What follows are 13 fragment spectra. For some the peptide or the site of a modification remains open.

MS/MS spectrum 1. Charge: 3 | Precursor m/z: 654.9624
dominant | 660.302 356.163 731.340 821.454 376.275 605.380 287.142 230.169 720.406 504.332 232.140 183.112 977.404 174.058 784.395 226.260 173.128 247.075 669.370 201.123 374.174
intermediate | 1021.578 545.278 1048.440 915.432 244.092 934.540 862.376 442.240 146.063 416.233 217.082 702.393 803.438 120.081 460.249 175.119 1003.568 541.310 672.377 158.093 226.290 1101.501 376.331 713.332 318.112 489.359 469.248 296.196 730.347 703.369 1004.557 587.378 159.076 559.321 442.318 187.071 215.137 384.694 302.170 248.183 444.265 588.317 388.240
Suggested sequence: unidentified

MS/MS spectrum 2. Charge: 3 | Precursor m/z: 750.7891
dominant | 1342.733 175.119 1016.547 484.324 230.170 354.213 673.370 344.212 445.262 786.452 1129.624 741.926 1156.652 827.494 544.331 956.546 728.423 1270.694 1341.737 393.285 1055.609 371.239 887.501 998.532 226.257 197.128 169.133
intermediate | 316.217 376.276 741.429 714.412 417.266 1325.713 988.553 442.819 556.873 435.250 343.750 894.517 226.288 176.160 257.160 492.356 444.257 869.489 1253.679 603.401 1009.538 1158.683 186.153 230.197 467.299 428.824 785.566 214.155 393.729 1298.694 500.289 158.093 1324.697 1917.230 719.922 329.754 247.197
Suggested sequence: (+229.16)-K(+229.16)VVVVEQN(+0.98)GSFQVK(+229.16) isolated at M+1, medium
Fragment ions: 230.170 (cleaved tag); 741.926 (b_10-NH3^2+); 393.285 (b_3^2+); 376.276 (y_1); 741.429 (b_10-H2O^2+); 442.819 (b_4^2+); 556.873 (b_6^2+); 343.750 (b_2^2+); 894.517 (y_6); 492.356 (b_5^2+); 603.401 (y_3); 1009.538 (y_7); 785.566 (b_3)

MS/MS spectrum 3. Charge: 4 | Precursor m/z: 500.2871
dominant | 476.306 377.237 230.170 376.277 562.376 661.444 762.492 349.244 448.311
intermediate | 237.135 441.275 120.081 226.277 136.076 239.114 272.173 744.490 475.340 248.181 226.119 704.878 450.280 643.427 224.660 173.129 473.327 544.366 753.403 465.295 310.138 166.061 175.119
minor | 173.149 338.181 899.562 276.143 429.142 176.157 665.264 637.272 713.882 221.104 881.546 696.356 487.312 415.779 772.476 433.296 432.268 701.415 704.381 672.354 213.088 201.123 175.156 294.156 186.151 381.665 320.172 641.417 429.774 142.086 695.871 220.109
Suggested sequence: unknown

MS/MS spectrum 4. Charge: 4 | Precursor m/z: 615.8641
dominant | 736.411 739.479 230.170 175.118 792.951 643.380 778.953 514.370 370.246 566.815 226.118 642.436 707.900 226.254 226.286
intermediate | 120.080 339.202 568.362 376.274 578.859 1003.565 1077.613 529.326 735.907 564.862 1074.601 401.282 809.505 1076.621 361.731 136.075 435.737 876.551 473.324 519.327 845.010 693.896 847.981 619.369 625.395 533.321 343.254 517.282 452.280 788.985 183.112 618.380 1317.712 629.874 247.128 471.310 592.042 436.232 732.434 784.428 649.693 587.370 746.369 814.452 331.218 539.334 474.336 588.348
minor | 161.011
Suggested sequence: none found

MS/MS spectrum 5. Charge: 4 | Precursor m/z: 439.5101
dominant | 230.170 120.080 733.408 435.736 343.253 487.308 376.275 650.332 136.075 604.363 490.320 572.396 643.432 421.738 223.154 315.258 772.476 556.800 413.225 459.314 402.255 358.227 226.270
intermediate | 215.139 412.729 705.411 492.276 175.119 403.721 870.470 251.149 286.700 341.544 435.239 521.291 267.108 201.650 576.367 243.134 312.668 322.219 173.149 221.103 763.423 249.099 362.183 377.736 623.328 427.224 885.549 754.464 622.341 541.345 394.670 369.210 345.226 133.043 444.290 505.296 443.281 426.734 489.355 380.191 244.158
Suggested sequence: (+229.16)-LFNEHIEALT(-18.01)K(+229.16), fairly high
Fragment ions: 230.170 (cleaved tag); 120.080 (immonium F); 733.408 (b_4); 435.736 (b_5^2+); 343.253 (b_1); 376.275 (y_1); 604.363 (b_3); 490.320 (b_2); 572.396 (y_3); 643.432 (y_4); 223.154 (int HI-CO); 315.258 (a_1); 772.476 (y_5); 556.800 (b_7^2+); 459.314 (y_2); 215.139 (int IE-CO); 705.411 (a_4); 492.276 (b_6^2+); 870.470 (b_5); 251.149 (int HI); 286.700 (y_3^2+); 341.544 (y_7^3+); 267.108 (int EH); 576.367 (a_3); 243.134 (int IE); 322.219 (y_4^2+); 249.099 (int EH-H2O); 362.183 (int EHI-H2O); 377.736 (y_5-H2O^2+); 427.224 (b_5-NH3^2+); 885.549 (y_6); 754.464 (y_5-H2O); 443.281 (y_6^2+); 426.734 (b_5-H2O^2+); 380.191 (int EHI)

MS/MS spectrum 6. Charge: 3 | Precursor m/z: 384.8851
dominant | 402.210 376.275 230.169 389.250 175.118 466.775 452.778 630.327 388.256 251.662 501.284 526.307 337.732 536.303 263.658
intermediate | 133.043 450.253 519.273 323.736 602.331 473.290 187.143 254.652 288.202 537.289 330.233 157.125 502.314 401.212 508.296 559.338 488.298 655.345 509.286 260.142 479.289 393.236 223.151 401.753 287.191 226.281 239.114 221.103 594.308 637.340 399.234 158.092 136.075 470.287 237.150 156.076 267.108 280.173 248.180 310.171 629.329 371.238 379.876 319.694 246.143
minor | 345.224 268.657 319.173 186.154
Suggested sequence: (+229.16)-YGSGGGS(-18.01)K(+229.16), fairly high
Fragment ions: 376.275 (y_1); 230.169 (cleaved tag); 251.662 (y_3^2+); 450.253 (b_2); 519.273 (b_3-H2O); 537.289 (b_3); 502.314 (y_3); 559.338 (y_4); 509.286 (a_3); 393.236 (b_1); 223.151 (y_2^2+); 594.308 (b_4); 136.075 (immonium Y); 280.173 (y_4^2+)

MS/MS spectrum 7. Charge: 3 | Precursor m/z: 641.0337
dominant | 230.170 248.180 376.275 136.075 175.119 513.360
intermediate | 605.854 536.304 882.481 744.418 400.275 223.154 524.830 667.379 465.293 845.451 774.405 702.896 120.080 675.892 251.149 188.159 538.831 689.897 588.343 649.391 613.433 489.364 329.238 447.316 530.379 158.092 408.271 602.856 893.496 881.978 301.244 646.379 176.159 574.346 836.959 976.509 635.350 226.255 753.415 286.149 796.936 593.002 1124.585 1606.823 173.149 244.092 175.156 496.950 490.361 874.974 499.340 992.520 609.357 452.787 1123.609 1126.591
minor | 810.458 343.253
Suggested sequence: (+229.16)-VK(+229.16)ENFAGEATLQR, high
Fragment ions: 230.170 (cleaved tag); 175.119 (y_1); 744.418 (b_10-H2O^2+); 667.379 (b_8^2+); 465.293 (b_4^2+); 845.451 (y_8); 774.405 (y_7); 702.896 (b_9^2+); 120.080 (immonium F); 538.831 (b_5^2+); 588.343 (y_5); 329.238 (b_1); 158.092 (y_1-NH3); 408.271 (b_3^2+); 602.856 (b_7^2+); 301.244 (a_1); 574.346 (b_6^2+); 635.350 (parent-NH3^3+); 753.415 (b_10^2+); 286.149 (y_2-NH3); 796.936 (y_12^2+); 992.520 (y_9)

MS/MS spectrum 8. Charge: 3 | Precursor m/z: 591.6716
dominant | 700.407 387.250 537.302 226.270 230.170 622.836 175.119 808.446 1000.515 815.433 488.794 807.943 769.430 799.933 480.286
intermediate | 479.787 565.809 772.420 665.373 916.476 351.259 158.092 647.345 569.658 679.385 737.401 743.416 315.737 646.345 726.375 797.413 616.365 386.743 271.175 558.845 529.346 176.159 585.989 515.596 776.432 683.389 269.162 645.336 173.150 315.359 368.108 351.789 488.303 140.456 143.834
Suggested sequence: (+229.16)-AK(+229.16)DANN(+0.98)GNLQLR, high
Fragment ions: 700.407 (y_6); 387.250 (b_3^2+); 537.302 (b_6^2+); 230.170 (cleaved tag); 622.836 (b_8^2+); 175.119 (y_1); 1000.515 (y_9); 815.433 (y_7); 480.286 (b_5^2+ isotope); 479.787 (b_5^2+); 565.809 (b_7^2+); 158.092 (y_1-NH3); 679.385 (b_9^2+); 743.416 (b_10^2+); 271.175 (y_2-NH3); 529.346 (y_4); 585.989 (parent-NH3^3+); 683.389 (y_6-NH3)

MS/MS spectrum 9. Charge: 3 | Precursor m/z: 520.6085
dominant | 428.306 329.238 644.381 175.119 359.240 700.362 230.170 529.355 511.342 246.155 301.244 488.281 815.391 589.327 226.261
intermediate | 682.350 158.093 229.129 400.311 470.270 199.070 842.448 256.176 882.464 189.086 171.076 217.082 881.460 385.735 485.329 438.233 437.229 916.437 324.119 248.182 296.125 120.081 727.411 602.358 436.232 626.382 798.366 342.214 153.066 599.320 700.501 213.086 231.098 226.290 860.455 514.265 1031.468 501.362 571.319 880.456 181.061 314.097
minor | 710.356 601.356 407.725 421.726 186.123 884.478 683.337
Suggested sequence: (+229.16)-VVTDTDE(-18.01)TELAR, medium; (+229.16)-VVTDTDET(-18.01)ELAR, very low
Fragment ions, assuming the first: 428.306 (b_2); 329.238 (b_1); 644.381 (b_4); 175.119 (y_1); 359.240 (y_3); 700.362 (y_6); 230.170 (cleaved tag); 529.355 (b_3); 511.342 (b_3-H2O); 246.155 (y_2); 301.244 (a_1); 488.281 (y_4); 815.391 (y_7); 589.327 (y_5); 682.350 (y_6-H2O); 158.093 (y_1-NH3); 229.129 (y_2-NH3); 400.311 (a_2); 470.270 (y_4-H2O); 199.070 (int TD-H2O); 842.448 (b_6-H2O); 189.086 (int TD-CO); 217.082 (int TD); 916.437 (y_8); 727.411 (b_5-H2O); 798.366 (y_7-NH3); 342.214 (y_3-NH3); 213.086 (int E(-18.01)T); 231.098 (int TE); 860.455 (b_6); 1031.468 (y_9); 501.362 (a_3); 571.319 (y_5-H2O); 683.337 (y_6-NH3)

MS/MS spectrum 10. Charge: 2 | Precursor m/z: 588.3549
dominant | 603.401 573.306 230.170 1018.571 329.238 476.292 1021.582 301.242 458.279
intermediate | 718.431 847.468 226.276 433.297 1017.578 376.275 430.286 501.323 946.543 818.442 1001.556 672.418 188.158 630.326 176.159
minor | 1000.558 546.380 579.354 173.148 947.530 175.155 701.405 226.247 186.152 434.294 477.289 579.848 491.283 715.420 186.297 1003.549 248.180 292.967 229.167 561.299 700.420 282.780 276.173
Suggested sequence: (+229.16)-VEN(+0.98)GLGK(+229.16), high
Fragment ions: 603.401 (y_4); 573.306 (b_3); 230.170 (cleaved tag); 329.238 (b_1); 301.242 (a_1); 458.279 (b_2); 718.431 (y_5); 847.468 (y_6); 433.297 (y_2); 376.275 (y_1); 430.286 (a_2); 630.326 (b_4); 546.380 (y_3); 579.354 (parent-H2O^2+); 701.405 (y_5-NH3); 579.848 (parent-NH3^2+)

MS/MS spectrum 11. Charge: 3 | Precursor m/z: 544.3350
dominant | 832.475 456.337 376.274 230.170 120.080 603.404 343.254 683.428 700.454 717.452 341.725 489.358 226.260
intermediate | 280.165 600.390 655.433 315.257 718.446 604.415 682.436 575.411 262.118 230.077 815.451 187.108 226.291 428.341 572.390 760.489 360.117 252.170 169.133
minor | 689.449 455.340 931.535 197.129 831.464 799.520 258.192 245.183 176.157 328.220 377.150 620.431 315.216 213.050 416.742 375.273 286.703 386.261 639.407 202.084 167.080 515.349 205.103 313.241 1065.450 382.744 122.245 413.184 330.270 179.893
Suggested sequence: (+229.16)-LLFNDVQT(-18.01)LK(+229.16), fairly high
Fragment ions: 832.475 (b_5); 456.337 (b_2); 376.274 (y_1); 230.170 (cleaved tag); 120.080 (immonium F); 603.404 (b_3); 343.254 (b_1); 683.428 (y_4-NH3); 700.454 (y_4); 717.452 (b_4); 341.725 (y_4-H2O^2+); 489.358 (y_2); 315.257 (a_1); 682.436 (y_4-H2O); 575.411 (a_3); 262.118 (int FN); 230.077 (int ND); 815.451 (b_5-NH3); 428.341 (a_2); 572.390 (y_3); 169.133 (int T(-18.01)L-CO); 689.449 (a_4); 931.535 (b_6); 197.129 (int T(-18.01)L); 799.520 (y_5); 245.183 (y_2^2+); 286.703 (y_3^2+)

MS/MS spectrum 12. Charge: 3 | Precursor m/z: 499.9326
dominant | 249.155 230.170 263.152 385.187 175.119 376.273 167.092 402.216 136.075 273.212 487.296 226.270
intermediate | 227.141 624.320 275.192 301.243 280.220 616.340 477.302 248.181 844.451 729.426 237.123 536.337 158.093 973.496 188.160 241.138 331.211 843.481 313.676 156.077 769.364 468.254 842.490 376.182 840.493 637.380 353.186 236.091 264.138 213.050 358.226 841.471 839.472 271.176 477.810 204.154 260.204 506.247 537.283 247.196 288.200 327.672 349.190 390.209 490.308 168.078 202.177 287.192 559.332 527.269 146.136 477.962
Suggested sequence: (+229.16)-TH(+57.02)EDIEAQIR, medium
Fragment ions: 230.170 (cleaved tag); 263.152 (b_2^2+); 385.187 (b_4^2+); 175.119 (y_1); 487.296 (y_4); 616.340 (y_5); 844.451 (y_7); 729.426 (y_6); 158.093 (y_1-NH3); 973.496 (y_8); 769.364 (b_4); 376.182 (b_4-H2O^2+); 271.176 (y_2-NH3); 506.247 (b_6^2+); 288.200 (y_2); 327.672 (b_3^2+)

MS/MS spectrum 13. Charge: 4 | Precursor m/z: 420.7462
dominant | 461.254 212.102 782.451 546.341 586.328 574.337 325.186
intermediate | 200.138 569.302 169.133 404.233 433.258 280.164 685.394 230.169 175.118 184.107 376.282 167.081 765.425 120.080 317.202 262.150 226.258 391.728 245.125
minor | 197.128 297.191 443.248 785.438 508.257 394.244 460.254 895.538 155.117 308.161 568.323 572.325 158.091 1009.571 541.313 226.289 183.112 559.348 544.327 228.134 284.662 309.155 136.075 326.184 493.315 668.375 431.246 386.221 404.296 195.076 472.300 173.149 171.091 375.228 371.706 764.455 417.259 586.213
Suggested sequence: (+229.16)-SSGLPNIPVQT(-18.01)ISR, fairly high
Fragment ions: 461.254 (b_3); 212.102 (int PN); 782.451 (y_7); 546.341 (a_4); 586.328 (y_5); 574.337 (b_4); 325.186 (int LPN); 200.138 (int NI-CO); 569.302 (y_5-NH3); 169.133 (int PV-CO); 404.233 (b_2); 433.258 (a_3); 685.394 (y_6); 230.169 (cleaved tag); 175.118 (y_1); 184.107 (int PN-CO); 765.425 (y_7-NH3); 317.202 (b_1); 262.150 (y_2); 391.728 (y_7^2+); 245.125 (y_2-NH3); 197.128 (int PV); 443.248 (b_3-H2O); 785.438 (b_6); 895.538 (y_8); 568.323 (y_5-H2O); 158.091 (y_1-NH3); 1009.571 (y_9); 228.134 (int NI); 284.662 (y_5-H2O^2+); 668.375 (y_6-NH3); 386.221 (b_2-H2O); 375.228 (y_3)

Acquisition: The sample is from Homo sapiens. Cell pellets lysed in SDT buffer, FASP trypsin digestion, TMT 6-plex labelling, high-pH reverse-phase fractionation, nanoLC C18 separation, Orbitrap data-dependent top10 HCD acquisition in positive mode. Conditions of this sample: strain: SaOS-2; material: osteosarcoma cells; tmt mix: MST4 overexpression and empty vector control, three replicates each. enzyme=trypsin. Mass spectrometer Orbitrap Fusion, fragmentation HCD.